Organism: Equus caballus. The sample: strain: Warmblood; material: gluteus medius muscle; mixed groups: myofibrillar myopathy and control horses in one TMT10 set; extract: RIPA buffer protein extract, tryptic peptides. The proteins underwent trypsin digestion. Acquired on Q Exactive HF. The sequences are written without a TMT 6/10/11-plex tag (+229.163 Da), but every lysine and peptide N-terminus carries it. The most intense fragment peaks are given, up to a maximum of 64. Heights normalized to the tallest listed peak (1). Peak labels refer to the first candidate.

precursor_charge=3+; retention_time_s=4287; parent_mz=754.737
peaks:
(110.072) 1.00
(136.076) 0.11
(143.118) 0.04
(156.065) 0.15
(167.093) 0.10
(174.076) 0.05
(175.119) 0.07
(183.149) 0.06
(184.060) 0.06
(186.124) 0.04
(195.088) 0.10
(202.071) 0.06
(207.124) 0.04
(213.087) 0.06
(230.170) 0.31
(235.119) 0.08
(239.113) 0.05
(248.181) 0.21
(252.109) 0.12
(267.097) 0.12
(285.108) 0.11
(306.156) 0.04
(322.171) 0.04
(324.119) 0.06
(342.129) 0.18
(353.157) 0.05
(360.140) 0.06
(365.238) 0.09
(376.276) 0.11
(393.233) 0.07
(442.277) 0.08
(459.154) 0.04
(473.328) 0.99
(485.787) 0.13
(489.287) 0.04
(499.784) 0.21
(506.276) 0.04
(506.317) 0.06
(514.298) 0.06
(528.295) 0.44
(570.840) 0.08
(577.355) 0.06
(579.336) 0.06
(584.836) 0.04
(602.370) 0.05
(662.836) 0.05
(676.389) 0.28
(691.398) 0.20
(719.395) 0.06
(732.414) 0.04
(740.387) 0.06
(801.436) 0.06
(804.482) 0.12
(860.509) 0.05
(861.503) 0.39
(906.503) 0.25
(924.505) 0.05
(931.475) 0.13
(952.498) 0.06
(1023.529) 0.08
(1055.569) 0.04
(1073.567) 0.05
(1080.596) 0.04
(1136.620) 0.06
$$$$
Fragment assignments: 376.276 is y1 +K, 473.328 is y2 +P, 719.395 is y4 +MD, 931.475 is y6 +PD, 393.233 is b1 +Y, 506.317 is b2 +I, 577.355 is b3 +A, 691.398 is b4 +N, 804.482 is b5 +L, 861.503 is b6 +G, 499.784 is b7(2+) +H, 528.295 is b8(2+) +G, 584.836 is b9(2+) +L, 365.238 is a1, 167.093 is int(GH-CO), 195.088 is int(GH), 213.087 is int(PD), 252.109 is int(GHG), 459.154 is int(PDMD), 110.072 is imm(H), 136.076 is imm(Y), 230.170 is cleaved tag
Ranked matches: {"YIANLGHGLYPDMDPK": "near certain"}
Calculated monoisotopic mass: 2261.1920 Da
Matched intensity: 59%
Bonds covered: 13 of 15
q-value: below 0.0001
Protein match: Uroporphyrinogen decarboxylase (UROD, A0A3Q2I0X0)
Protein's organism: Equus caballus
Order not fixed by the main ion series: P11-D12, M13-D14